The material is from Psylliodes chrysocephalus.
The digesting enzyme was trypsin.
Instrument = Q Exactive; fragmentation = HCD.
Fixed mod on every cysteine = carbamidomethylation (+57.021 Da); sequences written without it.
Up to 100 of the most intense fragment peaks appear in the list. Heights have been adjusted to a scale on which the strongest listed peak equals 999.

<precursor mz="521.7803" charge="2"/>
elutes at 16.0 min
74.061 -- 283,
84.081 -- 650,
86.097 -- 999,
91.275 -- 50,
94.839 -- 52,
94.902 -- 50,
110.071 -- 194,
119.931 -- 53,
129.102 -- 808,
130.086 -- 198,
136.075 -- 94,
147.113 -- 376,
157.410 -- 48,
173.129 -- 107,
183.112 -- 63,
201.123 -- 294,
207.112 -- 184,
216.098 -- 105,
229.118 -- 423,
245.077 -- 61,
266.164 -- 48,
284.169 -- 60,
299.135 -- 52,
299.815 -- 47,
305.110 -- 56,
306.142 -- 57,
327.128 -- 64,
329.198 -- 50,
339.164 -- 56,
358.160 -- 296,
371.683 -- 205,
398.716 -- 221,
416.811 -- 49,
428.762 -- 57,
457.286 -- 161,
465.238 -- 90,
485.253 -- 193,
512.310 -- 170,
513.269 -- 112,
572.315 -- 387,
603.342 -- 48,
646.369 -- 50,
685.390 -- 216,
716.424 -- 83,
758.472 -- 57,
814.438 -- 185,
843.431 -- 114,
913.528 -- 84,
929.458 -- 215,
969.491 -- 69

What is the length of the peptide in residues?
Its length is 9 residues.

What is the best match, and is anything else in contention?
1. LDELDGRPK	confident

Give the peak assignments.
y1 = 147.113; y4 = 457.286; y5 = 572.315; y6 = 685.390; y7 = 814.438; y8 = 929.458; y8^2 = 465.238; b2 = 229.118; b3 = 358.160; y1-18 = 129.102; y1-17 = 130.086; y7-18^2 = 398.716; a2 = 201.123; p-17^2 = 513.269; internal DE = 245.077; K-17 immonium = 84.081; L/I immonium = 86.097

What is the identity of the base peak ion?
Identity of m/z 86.097: L/I immonium - the immonium ion of leucine or isoleucine.

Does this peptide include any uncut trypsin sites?
It has none.